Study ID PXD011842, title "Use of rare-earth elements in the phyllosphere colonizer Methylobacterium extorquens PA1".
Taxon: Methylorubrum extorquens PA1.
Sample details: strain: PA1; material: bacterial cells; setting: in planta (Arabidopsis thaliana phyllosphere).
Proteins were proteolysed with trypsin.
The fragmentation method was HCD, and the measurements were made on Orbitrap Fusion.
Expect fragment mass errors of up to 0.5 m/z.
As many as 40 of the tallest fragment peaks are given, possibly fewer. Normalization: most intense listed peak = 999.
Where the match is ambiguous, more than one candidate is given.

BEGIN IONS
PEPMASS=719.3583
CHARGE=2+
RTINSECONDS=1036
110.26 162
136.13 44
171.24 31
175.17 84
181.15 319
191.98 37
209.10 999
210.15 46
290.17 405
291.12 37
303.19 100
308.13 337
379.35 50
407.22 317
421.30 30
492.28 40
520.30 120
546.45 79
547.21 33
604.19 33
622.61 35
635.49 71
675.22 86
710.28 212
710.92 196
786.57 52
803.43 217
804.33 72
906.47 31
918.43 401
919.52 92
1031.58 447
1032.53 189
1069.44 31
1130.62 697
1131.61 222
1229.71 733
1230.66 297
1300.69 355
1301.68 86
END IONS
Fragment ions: 175.17 [y1], 303.19 [y2], 546.45 [y4], 675.22 [y5], 803.43 [y6], 918.43 [y7], 1031.58 [y8], 1130.62 [y9], 1229.71 [y10], 1300.69 [y11], 209.10 [b2], 308.13 [b3], 407.22 [b4], 520.30 [b5], 635.49 [b6], 786.57 [y6-NH3], 290.17 [b3-H2O], 181.15 [a2], 379.35 [a4], 492.28 [a5], 710.28 [precursor-H2O²⁺], 804.33 [y6 iso1], 919.52 [y7 iso1], 1032.53 [y8 iso1], 1131.61 [y9 iso1], 1230.66 [y10 iso1], 1301.68 [y11 iso1]
Top candidate: HAVVIDQENEQR
ID confidence: near certain, 99%
Also possible: none
Theoretical neutral mass: 1436.7008 Da; Precursor mass error: +0.9 ppm; Backbone bonds with an ion: 10 of 11; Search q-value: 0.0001; Stretches of unproven order: N9-E10